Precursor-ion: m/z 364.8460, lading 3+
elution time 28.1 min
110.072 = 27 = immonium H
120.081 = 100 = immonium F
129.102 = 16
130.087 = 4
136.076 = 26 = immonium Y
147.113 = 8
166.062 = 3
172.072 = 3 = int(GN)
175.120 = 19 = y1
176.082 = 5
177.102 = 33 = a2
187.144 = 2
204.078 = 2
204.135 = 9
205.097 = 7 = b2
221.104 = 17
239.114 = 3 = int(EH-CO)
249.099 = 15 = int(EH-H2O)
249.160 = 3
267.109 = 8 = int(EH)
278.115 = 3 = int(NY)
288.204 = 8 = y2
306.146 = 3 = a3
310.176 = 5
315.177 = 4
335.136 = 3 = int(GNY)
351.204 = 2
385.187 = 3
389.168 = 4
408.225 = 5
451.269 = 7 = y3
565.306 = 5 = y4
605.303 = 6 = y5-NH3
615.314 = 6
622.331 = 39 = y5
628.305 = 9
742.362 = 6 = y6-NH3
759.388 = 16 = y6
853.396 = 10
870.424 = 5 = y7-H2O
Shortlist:
  GFEHGNYIR (prob. 0.99)
PTMs: none | Theoretical neutral mass: 1091.5148 Da | Precursor error: +1.2 ppm | Observed mass: 1091.516 Da

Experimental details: Sample conditions: organism: Treponema pedis; material: cell pellet. Proteins were subjected to digestion with trypsin. Spectra from Q Exactive.